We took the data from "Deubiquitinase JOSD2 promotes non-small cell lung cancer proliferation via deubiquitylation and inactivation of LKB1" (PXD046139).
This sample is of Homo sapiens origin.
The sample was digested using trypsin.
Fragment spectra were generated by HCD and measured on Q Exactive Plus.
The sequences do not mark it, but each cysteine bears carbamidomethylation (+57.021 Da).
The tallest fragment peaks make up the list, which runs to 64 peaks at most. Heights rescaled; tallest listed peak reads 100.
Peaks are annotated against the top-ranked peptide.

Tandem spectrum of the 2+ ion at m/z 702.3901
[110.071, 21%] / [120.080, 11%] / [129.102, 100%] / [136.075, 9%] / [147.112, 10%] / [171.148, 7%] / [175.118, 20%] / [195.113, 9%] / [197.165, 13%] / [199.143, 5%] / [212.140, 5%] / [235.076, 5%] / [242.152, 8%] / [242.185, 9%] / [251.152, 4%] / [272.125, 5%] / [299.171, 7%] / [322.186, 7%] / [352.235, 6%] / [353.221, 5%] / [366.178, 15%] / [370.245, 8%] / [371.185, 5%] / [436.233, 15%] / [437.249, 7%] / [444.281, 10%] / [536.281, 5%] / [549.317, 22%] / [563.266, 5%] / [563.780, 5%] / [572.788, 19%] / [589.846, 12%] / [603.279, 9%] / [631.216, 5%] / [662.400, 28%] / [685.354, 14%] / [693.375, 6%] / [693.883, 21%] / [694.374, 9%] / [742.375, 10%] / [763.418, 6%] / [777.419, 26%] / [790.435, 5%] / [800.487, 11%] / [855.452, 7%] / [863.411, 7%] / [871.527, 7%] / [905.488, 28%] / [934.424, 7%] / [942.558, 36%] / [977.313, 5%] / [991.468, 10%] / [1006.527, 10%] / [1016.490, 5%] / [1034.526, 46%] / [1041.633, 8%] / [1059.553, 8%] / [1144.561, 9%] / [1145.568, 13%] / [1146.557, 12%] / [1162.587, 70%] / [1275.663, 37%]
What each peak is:
175.118,y1 +R
322.186,y2 +F
436.233,y3 +N
549.317,y4 +I
662.400,y5 +I
777.419,y6 +D
905.488,y7 +Q
1034.526,y8 +E
1162.587,y9 +Q
1275.663,y10 +I
242.185,b2 +KI
370.245,b3 +Q
742.375,b6 +EQD
855.452,b7 +I
1144.561,y9-H2O
1145.568,y9-NH3
572.788,y9-H2O(2+)
352.235,b3-H2O
353.221,b3-NH3
693.375,precursor-H2O(2+)
693.883,precursor-NH3(2+)
242.152,internal IQ
120.080,imm. F
Possible peptides: {"KIQEQDIINFR": 0.90}
PTMs: none; Molecular formula: C62H102N18O19; Precursor error: +6.3 ppm; Explained intensity: 50%; Backbone bonds with an ion: 10 of 10; Protein: E3 ubiquitin-protein ligase Topors (TOPORS, Q9NS56); Taxon: Homo sapiens; Order taken from the database: none